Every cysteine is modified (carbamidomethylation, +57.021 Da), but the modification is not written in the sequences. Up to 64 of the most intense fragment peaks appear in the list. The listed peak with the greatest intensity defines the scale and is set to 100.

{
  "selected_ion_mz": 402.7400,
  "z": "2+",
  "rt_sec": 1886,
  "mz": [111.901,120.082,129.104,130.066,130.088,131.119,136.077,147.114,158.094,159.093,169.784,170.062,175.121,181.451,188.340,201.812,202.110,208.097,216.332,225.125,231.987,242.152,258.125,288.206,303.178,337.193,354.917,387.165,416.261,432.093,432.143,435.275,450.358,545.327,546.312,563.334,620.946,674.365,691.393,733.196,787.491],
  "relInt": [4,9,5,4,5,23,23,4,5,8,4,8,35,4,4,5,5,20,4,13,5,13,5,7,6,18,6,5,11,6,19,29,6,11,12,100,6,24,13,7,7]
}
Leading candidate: LQQFLR
Conf.: 30%
Alternatives: LQQFIR (30%); IQQFLR (30%)
Neutral mass: 803.465 Da
Peak labels under the best match: 563.334 [y4] | 175.121 [y1] | 435.275 [y3] | 674.365 [y5-17] | 242.152 [b2] | 225.125 [b2-17] | 691.393 [y5] | 546.312 [y4-17] | 545.327 [y4-18] | 120.082 [F immonium] | 288.206 [y2] | 158.094 [y1-17]

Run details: Source species: Homo sapiens. The experiment used HCD for fragmentation.